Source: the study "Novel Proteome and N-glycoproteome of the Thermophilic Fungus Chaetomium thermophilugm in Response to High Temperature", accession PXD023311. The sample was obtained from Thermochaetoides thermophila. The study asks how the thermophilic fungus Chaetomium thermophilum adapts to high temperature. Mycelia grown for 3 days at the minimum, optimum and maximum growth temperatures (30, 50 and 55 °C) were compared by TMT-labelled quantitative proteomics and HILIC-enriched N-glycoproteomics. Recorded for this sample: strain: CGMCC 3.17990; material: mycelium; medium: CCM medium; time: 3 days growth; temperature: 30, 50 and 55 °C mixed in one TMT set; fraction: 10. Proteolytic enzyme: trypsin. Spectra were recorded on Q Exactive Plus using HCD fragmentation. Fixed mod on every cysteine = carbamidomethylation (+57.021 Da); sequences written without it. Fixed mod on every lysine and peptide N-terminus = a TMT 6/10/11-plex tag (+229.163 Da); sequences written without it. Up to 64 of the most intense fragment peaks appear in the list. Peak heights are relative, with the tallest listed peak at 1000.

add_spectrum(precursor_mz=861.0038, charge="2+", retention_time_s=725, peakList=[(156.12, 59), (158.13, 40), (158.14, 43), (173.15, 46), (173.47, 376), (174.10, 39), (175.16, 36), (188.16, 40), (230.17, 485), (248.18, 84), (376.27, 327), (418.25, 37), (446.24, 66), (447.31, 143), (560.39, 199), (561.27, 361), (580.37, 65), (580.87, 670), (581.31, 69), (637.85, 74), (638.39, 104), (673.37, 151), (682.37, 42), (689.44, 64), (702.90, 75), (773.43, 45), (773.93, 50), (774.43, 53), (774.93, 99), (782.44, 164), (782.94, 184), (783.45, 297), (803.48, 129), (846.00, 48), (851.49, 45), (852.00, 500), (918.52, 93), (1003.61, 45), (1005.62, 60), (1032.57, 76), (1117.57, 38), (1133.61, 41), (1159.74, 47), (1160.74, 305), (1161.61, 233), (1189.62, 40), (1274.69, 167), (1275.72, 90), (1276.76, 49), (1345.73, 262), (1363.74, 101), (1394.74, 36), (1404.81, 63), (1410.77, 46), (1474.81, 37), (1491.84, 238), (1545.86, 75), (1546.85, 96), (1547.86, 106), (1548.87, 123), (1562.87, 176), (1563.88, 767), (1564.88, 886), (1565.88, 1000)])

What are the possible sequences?
1. SEDKNELAK - 99%

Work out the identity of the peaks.
230.17 is cleaved tag, 376.27 is y1, 418.25 is a2, 446.24 is b2, 447.31 is y2, 560.39 is y3, 561.27 is b3, 580.87 is y6(2+), 581.31 is b6(2+), 637.85 is b7(2+), 638.39 is y7(2+), 673.37 is b8(2+), 689.44 is y4, 702.90 is y8(2+), 803.48 is y5, 852.00 is p-H2O(2+), 918.52 is b4, 1032.57 is b5, 1133.61 is a6, 1160.74 is y6, 1161.61 is b6, 1274.69 is b7, 1345.73 is b8, 1404.81 is y8

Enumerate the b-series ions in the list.
b2, b3, b4, b5, b6, b7 and b8.

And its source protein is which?
60S ribosomal protein L8 (CTHT_0042550, G0SAJ9, Chaetomium thermophilum), residues 208 to 216.